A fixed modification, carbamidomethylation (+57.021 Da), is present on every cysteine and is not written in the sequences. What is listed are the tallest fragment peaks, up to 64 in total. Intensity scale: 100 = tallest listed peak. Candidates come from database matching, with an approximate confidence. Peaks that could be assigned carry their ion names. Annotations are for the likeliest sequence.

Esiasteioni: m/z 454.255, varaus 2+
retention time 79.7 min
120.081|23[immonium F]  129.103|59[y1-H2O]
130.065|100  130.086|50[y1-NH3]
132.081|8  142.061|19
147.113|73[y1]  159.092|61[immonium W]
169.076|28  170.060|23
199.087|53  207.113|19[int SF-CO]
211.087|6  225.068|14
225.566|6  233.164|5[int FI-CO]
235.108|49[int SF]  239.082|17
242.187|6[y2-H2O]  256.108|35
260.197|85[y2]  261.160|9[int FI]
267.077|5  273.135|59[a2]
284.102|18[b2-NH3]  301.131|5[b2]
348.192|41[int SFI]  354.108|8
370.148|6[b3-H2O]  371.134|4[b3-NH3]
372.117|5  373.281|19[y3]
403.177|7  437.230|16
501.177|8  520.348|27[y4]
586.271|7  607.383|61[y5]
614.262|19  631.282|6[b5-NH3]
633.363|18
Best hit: NWSFILK
Reliability: high
Mods: none; Explained intensity: 63%; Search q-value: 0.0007

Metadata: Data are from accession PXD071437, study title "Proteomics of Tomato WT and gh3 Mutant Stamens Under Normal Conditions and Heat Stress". Source organism: Solanum lycopersicum. Conditions of this sample: strain: Micro-Tom; material: stamens from 10 mm floral buds. Digest: trypsin. These spectra were measured on Q Exactive.